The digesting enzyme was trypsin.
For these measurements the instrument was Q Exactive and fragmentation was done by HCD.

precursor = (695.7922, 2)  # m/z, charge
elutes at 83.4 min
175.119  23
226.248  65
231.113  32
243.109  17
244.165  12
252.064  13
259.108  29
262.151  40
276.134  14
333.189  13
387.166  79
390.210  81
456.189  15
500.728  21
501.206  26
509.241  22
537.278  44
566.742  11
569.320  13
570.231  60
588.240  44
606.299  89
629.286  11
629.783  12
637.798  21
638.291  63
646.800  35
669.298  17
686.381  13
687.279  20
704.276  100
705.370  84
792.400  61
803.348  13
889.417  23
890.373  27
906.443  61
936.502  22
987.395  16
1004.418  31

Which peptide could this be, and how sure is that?
[Gln->pyro-Glu]-QFQNSVS[Phospho]FGASR 99%

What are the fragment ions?
* 175.119 = y1
* 231.113 = a2
* 243.109 = int(QN)
* 259.108 = b2
* 262.151 = y2
* 276.134 = int(FQ)
* 333.189 = y3
* 387.166 = b3
* 390.210 = y4
* 501.206 = b4
* 537.278 = y5
* 566.742 = y10 2+
* 570.231 = b5-H2O
* 588.240 = b5
* 606.299 = y6-H3PO4
* 646.800 = prec-H3PO4 2+
* 669.298 = b6-H2O
* 687.279 = prec-NH3 2+
* 704.276 = y6
* 705.370 = y7-H3PO4
* 792.400 = y8-H3PO4
* 803.348 = y7
* 890.373 = y8
* 906.443 = y9-H3PO4
* 987.395 = y9-NH3
* 1004.418 = y9

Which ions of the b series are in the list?
b2, b3, b4 and b5.

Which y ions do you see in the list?
y1, y2, y3, y4, y5, y6, y7, y8, y9 and y10.